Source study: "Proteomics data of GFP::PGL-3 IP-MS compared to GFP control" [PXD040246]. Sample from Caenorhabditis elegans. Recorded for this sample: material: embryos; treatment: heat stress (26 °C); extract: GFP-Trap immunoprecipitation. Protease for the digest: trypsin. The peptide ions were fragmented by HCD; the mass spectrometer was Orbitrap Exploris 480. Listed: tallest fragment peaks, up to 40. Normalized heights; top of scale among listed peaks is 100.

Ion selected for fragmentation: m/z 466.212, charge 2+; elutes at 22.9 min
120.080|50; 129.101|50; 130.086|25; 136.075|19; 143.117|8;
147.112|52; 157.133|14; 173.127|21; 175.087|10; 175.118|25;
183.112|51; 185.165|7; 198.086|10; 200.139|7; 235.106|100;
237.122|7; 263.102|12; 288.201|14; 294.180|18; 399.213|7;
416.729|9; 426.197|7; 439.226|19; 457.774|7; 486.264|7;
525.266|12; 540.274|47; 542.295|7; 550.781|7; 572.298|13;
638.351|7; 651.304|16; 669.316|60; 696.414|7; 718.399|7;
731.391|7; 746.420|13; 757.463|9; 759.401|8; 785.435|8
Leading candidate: DFETYTR 0.90
Modifications: none
Cleavages seen: 4 of 6
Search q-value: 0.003
Protein: Calcium/calmodulin-dependent protein kinase type II (unc-43, O62305)
Position in protein: 606-612
Precursor neutral mass: 930.409 Da
Peak annotations:
ion	m/z
immonium F	120.080
immonium Y	136.075
y1	175.118
a2	235.106
b2	263.102
y3	439.226
y4	540.274
y5-H2O	651.304
y5	669.316